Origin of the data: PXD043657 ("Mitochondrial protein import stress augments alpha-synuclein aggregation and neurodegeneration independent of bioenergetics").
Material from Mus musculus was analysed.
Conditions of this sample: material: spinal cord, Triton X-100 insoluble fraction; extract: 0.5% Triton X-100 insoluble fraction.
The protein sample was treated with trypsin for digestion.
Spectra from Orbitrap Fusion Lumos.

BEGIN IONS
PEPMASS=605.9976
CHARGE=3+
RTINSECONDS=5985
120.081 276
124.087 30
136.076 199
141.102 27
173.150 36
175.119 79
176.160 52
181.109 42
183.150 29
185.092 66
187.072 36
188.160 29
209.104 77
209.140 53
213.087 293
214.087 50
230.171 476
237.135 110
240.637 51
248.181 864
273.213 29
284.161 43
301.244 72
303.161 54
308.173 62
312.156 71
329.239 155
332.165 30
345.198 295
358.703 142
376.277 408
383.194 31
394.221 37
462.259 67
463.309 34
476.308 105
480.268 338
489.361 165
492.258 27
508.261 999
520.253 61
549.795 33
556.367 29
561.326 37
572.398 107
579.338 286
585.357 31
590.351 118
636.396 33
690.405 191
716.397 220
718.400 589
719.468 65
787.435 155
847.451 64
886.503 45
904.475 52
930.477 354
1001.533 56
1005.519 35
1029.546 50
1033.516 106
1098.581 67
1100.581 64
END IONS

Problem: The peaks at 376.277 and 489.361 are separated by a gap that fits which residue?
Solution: The peaks are 113.084 apart, matching leucine or isoleucine (L/I) with residue mass 113.084.

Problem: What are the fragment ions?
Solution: 376.277 = y1 +K(tmt); 489.361 = y2 +L; 636.396 = y3 +M(ox); 1098.581 = y7; 549.795 = y7++; 329.239 = b1 +(tmt)-V; 476.308 = b2 +F; 590.351 = b3 +N; 847.451 = b5 +QE; 904.475 = b6 +G; 1033.516 = b7 +E; 572.398 = y3-CH4SO; 719.468 = y4-CH4SO; 301.244 = a1; 1005.519 = a7; 120.081 = imm F; 230.171 = whole tag

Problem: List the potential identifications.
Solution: (tmt)-VFNQEGEFM(ox)LK(tmt), probability 0.99

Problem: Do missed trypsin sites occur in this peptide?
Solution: None were missed.